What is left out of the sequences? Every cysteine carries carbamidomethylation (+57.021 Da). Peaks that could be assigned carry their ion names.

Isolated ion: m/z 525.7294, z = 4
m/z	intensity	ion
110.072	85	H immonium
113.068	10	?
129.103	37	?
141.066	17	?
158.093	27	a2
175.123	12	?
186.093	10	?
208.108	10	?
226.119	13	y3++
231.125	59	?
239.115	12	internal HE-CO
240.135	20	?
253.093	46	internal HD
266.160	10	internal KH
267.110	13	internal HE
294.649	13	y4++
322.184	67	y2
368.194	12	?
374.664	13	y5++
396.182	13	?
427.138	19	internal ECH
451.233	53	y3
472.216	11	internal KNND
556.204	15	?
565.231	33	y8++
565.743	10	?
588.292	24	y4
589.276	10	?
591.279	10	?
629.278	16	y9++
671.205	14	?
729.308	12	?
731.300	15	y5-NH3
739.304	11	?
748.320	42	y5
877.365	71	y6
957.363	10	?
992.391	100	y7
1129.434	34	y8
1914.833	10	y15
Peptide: NAGEKNNDKHDECHEFR 0.99
Molecular formula: C84H126N30O32S; Calculated monoisotopic mass: 2098.8875 Da; Error: +0.5 ppm; Intensity explained: 71%; Bonds covered: 9 of 16; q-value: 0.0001; Source protein: Serine peptidase inhibitor Kazal type 5 (SPINK5, G1SVW2); Residues: 830-846; Taxon: Oryctolagus cuniculus; Precursor neutral mass: 2098.888 Da

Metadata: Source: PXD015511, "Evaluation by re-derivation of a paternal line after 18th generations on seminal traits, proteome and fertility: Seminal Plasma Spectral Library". The origin of the sample is Oryctolagus cuniculus. Sample conditions: strain: paternal line R; material: seminal plasma; extract: 1D SDS-PAGE gel slices, in-gel trypsin digest. Enzyme used for proteolysis: trypsin. Measurements were performed with TripleTOF 5600 as the instrument.